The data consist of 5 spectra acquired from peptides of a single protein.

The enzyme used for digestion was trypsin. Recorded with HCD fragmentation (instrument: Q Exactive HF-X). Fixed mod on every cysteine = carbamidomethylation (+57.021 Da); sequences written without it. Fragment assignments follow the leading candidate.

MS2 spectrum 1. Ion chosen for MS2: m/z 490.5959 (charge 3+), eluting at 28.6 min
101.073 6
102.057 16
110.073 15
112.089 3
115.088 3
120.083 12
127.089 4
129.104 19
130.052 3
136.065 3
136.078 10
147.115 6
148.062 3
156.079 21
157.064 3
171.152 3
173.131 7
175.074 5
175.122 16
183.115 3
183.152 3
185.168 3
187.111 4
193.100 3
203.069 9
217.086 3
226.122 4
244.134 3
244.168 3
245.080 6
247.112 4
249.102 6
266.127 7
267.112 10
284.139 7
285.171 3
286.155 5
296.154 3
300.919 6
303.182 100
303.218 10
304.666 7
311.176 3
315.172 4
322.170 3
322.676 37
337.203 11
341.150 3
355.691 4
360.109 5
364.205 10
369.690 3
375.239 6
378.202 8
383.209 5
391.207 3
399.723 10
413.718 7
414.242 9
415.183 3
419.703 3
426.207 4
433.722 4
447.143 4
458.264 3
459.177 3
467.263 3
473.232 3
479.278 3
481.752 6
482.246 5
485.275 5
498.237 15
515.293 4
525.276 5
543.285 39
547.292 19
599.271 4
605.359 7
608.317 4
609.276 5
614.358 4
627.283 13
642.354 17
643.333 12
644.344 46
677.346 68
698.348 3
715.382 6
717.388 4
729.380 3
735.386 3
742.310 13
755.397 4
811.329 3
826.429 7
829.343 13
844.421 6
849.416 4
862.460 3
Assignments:
| m/z | ion |
|---|---|
| 175.122 | y1+ +R |
| 375.239 | y3+ +TV |
| 547.292 | y5+ +GD |
| 644.344 | y6+ +P |
| 322.676 | y6++ |
| 715.382 | y7+ +A |
| 862.460 | y8+ +F |
| 479.278 | b4+ |
| 608.317 | b5+ +E |
| 304.666 | b5++ |
| 755.397 | b6+ +F |
| 378.202 | b6++ |
| 826.429 | b7+ +A |
| 413.718 | b7++ |
| 473.232 | y4-NH3+ |
| 698.348 | y7-NH3+ |
| 296.154 | b5-NH3++ |
| 369.690 | b6-NH3++ |
| 481.752 | b9-H2O++ |
| 482.246 | b9-NH3++ |
| 735.386 | precursor++ |
| 226.122 | APG internal |
| 341.150 | APGD internal |
| 102.057 | imm. E |
| 110.073 | imm. H |
| 112.089 | imm. R-NH3 |
| 120.083 | imm. F |
Hits:
  KVNHEFAPGDTVR 99%

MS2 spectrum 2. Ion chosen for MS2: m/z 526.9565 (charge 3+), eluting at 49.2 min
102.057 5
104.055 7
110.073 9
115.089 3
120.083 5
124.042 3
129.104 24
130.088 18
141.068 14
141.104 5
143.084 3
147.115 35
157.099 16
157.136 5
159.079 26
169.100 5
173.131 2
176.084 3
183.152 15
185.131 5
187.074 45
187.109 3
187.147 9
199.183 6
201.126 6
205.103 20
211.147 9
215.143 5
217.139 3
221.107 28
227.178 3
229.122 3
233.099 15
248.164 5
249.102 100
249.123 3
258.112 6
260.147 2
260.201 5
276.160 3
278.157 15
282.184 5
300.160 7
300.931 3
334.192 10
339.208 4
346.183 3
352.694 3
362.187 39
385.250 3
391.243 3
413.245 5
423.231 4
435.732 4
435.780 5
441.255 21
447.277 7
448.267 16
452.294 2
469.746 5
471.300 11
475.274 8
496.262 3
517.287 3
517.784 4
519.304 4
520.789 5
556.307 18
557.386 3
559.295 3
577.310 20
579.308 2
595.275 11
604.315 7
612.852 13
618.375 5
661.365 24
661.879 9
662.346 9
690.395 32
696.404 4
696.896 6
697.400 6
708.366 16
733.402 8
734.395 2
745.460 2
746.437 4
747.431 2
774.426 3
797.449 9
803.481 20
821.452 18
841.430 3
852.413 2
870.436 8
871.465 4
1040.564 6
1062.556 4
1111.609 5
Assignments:
| m/z | ion |
|---|---|
| 147.115 | y1+ +K |
| 260.201 | y2+ +L |
| 519.304 | y5+ +GMA |
| 618.375 | y6+ +V |
| 733.402 | y7+ +D |
| 435.732 | y8++ +H |
| 1040.564 | y10+ +GI |
| 520.789 | y10++ |
| 1111.609 | y11+ +A |
| 556.307 | y11++ |
| 612.852 | y12++ +L |
| 441.255 | y13+++ +P |
| 696.896 | y14++ +A |
| 187.074 | b2+ +GE |
| 258.112 | b3+ +A |
| 559.295 | b12++ |
| 129.104 | y1-H2O+ |
| 130.088 | y1-NH3+ |
| 159.079 | a2+ |
| 282.184 | APL internal |
| 339.208 | PLAG internal |
| 452.294 | PLAGI internal |
| 102.057 | imm. E |
| 104.055 | imm. M |
| 110.073 | imm. H |
| 697.400 | y14++ isotope |
Hits:
  GEAPLAGIHDVGMALK 99%
Further peaks fit a co-eluting peptide: TMIIGDFEK [z=2] - b2+ 233.099, y2+ 276.160, b3+ 346.183, y3+ 423.231, y6+ 708.366, y7+ 821.452

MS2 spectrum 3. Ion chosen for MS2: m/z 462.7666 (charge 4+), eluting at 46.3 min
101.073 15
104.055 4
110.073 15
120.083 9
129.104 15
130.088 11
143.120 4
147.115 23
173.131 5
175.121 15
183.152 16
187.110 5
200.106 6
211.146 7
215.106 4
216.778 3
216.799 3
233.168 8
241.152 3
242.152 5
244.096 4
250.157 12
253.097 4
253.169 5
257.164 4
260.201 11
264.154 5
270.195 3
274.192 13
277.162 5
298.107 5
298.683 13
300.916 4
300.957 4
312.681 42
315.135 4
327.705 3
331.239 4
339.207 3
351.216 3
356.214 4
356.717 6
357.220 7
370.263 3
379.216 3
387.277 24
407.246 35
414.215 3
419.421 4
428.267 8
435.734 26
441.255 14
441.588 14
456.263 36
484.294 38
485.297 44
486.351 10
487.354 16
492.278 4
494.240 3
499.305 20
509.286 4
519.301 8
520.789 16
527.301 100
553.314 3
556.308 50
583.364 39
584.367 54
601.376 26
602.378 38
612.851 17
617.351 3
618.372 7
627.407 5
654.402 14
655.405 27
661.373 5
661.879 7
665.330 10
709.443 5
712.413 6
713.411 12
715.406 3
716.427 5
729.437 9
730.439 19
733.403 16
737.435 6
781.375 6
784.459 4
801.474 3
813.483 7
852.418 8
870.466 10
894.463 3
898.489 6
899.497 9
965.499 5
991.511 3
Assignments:
| m/z | ion |
|---|---|
| 147.115 | y1+ +K |
| 260.201 | y2+ +L |
| 331.239 | y3+ +A |
| 519.301 | y5+ +GM |
| 618.372 | y6+ +V |
| 733.403 | y7+ +D |
| 870.466 | y8+ +H |
| 435.734 | y8++ |
| 492.278 | y9++ +I |
| 520.789 | y10++ +G |
| 556.308 | y11++ +A |
| 612.851 | y12++ +L |
| 661.373 | y13++ +P |
| 441.255 | y13+++ |
| 270.195 | b2+ +LR |
| 456.263 | b4+ +GE |
| 527.301 | b5+ +A |
| 264.154 | b5++ |
| 312.681 | b6++ +P |
| 737.435 | b7+ +L |
| 129.104 | y1-H2O+ |
| 130.088 | y1-NH3+ |
| 253.169 | b2-NH3+ |
| 509.286 | b5-H2O+ |
| 428.267 | a4+ |
| 499.305 | a5+ |
| 709.443 | a7+ |
| 242.152 | LAG internal |
| 339.207 | PLAG internal |
| 379.216 | AGIH internal |
| 414.215 | RGEA internal |
| 104.055 | imm. M |
| 110.073 | imm. H |
| 441.588 | y13+++ isotope |
| 661.879 | y13++ isotope |
Hits:
  LRGEAPLAGIHDVGMALK 99%

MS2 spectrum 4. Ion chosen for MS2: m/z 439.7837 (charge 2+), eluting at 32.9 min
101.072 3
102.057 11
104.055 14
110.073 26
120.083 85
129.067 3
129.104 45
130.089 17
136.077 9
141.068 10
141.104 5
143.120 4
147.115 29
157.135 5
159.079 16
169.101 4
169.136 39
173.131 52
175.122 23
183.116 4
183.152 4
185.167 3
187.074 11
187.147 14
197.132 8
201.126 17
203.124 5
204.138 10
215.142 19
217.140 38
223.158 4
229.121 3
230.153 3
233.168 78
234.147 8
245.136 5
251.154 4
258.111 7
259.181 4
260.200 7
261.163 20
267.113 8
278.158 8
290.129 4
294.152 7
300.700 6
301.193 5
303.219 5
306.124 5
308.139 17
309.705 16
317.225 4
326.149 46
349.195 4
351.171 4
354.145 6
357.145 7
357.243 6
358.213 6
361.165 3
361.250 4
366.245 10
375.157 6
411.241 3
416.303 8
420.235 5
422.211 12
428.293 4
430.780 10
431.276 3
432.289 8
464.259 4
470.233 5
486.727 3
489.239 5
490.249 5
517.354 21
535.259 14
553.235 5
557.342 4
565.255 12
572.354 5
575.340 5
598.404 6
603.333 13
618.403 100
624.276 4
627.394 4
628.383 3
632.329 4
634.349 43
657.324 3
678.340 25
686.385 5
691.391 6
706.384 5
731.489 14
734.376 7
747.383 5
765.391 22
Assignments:
| m/z | ion |
|---|---|
| 175.122 | y1+ +R |
| 303.219 | y2+ +K |
| 416.303 | y3+ +I |
| 517.354 | y4+ +T |
| 259.181 | y4++ |
| 618.403 | y5+ +T |
| 309.705 | y5++ |
| 731.489 | y6+ +L |
| 366.245 | y6++ |
| 261.163 | b2+ +FL |
| 300.700 | y5-H2O++ |
| 301.193 | y5-NH3++ |
| 357.243 | y6-H2O++ |
| 233.168 | a2+ |
| 430.780 | precursor-H2O++ |
| 120.083 | imm. F |
Hits:
  FLTTIKR 98%

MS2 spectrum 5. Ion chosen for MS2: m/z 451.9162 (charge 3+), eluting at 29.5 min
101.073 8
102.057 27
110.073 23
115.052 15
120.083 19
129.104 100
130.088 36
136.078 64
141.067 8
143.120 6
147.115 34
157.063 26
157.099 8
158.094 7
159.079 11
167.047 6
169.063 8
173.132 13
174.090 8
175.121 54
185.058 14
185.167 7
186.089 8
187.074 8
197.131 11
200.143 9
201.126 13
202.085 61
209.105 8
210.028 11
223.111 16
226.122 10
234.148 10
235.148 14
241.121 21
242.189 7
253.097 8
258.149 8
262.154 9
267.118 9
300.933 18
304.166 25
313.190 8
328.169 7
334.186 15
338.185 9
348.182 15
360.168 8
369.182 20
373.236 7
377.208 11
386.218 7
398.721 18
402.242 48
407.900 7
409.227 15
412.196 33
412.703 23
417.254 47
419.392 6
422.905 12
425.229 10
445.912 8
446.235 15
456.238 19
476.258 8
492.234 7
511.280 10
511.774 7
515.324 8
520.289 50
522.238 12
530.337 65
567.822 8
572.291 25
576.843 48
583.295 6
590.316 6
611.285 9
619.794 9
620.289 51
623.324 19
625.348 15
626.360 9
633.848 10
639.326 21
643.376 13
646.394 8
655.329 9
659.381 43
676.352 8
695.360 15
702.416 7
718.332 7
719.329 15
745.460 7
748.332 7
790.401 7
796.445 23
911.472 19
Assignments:
| m/z | ion |
|---|---|
| 175.121 | y1+ +R |
| 304.166 | y2+ +E |
| 417.254 | y3+ +I |
| 530.337 | y4+ +L |
| 659.381 | y5+ +E |
| 796.445 | y6+ +H |
| 398.721 | y6++ |
| 911.472 | y7+ +D |
| 456.238 | y7++ |
| 520.289 | y8++ +K |
| 633.848 | y10++ +NL |
| 422.905 | y10+++ |
| 202.085 | b2+ +SN |
| 695.360 | b6+ |
| 348.182 | b6++ |
| 412.703 | b7++ +E |
| 590.316 | b10++ +LIE |
| 158.094 | y1-NH3+ |
| 511.280 | y8-H2O++ |
| 511.774 | y8-NH3++ |
| 567.822 | y9-H2O++ |
| 185.058 | b2-NH3+ |
| 174.090 | a2+ |
| 445.912 | precursor-H2O+++ |
| 446.235 | precursor-NH3+++ |
| 102.057 | imm. E |
| 110.073 | imm. H |
Hits:
  SNLKDHELIER 99%

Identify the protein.
Endonuclease MutS2 (mutSB, A0A1D2L830, Brochothrix thermosphacta).

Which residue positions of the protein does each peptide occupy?
LRGEAPLAGIHDVGMALK (59-76), GEAPLAGIHDVGMALK (61-76), SNLKDHELIER (603-613), KVNHEFAPGDTVR (635-647), FLTTIKR (695-701).

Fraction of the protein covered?
Coverage 6% (49/784 residues).